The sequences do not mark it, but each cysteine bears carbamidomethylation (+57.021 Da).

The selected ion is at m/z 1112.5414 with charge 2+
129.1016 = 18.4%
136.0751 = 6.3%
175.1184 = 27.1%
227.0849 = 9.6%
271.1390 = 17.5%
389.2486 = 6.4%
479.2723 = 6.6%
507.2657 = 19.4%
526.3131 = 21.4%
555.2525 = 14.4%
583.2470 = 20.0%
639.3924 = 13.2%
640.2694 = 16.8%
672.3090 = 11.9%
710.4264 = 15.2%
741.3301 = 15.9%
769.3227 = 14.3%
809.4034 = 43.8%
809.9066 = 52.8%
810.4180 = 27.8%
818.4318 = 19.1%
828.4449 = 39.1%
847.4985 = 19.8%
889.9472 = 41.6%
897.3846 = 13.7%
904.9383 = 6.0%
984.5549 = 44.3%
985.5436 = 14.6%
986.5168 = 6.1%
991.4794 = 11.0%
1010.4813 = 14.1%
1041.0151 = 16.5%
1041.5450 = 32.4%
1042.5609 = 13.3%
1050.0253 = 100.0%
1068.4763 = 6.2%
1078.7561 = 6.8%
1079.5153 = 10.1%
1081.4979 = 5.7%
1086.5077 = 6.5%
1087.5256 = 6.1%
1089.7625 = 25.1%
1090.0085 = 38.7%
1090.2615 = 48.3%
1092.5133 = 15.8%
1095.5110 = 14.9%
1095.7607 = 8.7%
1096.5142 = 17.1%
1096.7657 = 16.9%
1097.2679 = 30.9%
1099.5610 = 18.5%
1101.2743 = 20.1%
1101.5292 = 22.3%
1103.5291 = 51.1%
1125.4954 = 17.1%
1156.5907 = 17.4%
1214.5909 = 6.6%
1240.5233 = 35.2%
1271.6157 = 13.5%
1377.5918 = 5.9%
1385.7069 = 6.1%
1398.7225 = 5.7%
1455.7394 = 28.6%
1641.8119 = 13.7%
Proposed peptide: no reliable match
Neutral mass: 2223.068 Da

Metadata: Organism: Homo sapiens. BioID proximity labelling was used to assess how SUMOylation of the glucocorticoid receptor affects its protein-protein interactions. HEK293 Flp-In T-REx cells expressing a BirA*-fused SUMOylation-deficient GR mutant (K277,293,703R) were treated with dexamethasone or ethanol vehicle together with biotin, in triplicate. Biotinylated proteins purified on Strep-Tactin beads, eluted with biotin, reduced, alkylated, trypsin digested, C18 cleanup; nanoLC C18 60-min gradient on Orbitrap Elite, DDA top20 CID in ion trap. Sample conditions: strain: Flp-In 293 T-REx; material: cells; genotype: BirA*-GR3KR SUMOylation-deficient glucocorticoid receptor (K277,293,703R), tetracycline-inducible; treatment: vehicle (ethanol); time: 6 h; extract: Strep-Tactin biotin pull-down. Cleavage enzyme: trypsin. Instrument: LTQ Orbitrap Elite; fragmentation: HCD.